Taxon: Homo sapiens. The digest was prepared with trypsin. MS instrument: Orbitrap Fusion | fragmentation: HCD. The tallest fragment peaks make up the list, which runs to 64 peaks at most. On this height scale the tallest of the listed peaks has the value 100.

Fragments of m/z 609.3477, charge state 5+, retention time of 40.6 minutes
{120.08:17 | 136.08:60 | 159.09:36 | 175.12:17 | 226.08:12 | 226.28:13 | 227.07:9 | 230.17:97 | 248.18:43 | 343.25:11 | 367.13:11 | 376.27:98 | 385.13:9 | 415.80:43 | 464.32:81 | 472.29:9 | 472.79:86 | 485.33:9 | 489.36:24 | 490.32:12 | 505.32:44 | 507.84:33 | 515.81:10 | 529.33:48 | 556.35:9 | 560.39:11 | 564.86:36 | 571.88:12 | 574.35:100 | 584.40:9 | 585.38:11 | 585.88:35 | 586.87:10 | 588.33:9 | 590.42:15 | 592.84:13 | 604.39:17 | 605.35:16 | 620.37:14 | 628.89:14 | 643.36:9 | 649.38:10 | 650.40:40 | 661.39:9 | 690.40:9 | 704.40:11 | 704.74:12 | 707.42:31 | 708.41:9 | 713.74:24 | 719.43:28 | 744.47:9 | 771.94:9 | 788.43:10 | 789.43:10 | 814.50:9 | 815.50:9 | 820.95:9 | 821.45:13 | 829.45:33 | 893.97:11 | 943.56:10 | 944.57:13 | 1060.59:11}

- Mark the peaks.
  376.27,y1
415.80,y3^2+
464.32,y4^2+
507.84,y5^2+
564.86,y6^2+
628.89,y7^2+
343.25,b1
944.57,b4
472.79,b4^2+
529.33,b5^2+
585.88,b6^2+
650.40,b7^2+
707.42,b8^2+
771.94,b9^2+
829.45,b10^2+
893.97,b11^2+
556.35,y6-NH3^2+
620.37,y7-NH3^2+
230.17,intact tag

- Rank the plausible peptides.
  [TMT6plex]-LK[TMT6plex]EDILENEDEQNSPPK[TMT6plex]K[TMT6plex]
Estimated probability: 99%

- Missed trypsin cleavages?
  2 missed: after K2 and K17.

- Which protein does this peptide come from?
  Sister chromatid cohesion protein PDS5 homolog B (PDS5B, Q9NTI5), residues 1270 to 1287.

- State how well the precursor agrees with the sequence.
  The calculated m/z equals 609.3484; accordingly, the error equals -1.1 ppm.